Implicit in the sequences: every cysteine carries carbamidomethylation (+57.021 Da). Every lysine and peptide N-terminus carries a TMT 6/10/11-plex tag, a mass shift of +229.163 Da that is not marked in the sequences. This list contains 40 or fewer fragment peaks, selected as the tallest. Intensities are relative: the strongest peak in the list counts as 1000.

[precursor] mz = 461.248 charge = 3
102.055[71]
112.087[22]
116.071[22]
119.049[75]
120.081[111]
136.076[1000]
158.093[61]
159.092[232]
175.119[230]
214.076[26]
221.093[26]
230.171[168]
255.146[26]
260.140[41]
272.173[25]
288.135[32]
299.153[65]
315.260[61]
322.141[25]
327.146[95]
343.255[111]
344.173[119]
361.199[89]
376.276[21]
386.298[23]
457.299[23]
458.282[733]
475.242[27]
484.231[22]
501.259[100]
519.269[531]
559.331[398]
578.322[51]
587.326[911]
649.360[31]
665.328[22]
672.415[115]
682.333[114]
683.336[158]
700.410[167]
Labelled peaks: 175.119: y1 +R, 361.199: y2 +W, 519.269: y4 +GT, 260.140: y4^2+, 682.333: y5 +Y, 343.255: b1 +L, 458.282: b2 +D, 587.326: b3 +E, 700.410: b4 +L, 158.093: y1-NH3, 344.173: y2-NH3, 501.259: y4-H2O, 315.260: a1, 559.331: a3, 672.415: a4, 221.093: int YG, 288.135: int TW, 322.141: int YGT, 102.055: immonium E, 112.087: immonium R-NH3, 136.076: immonium Y, 159.092: immonium W, 230.171: whole tag
Peptide candidates:
1. LDELYGTWR, probability 99%
PTMs: only the fixed ones
Chemical formula: C61[13C]4H97N14[15N]O18
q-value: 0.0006
Taxon: Homo sapiens
Precursor neutral mass: 1380.722 Da

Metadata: The sample was prepared from Homo sapiens. Experimental condition: strain: iPSC line with NKX2-1 GFP and SFTPC tdTomato reporters; material: iPSC-derived alveolar epithelial type 2 cells; genotype: doxycycline-inducible KRAS G12D in AAVS1; extract: whole proteome; tmt mix: doxycycline vs vehicle. Digestion enzyme: trypsin. The instrument used was Q Exactive HF-X. Processing: isotope clusters collapsed and converted to charge 1; other peaks left as measured.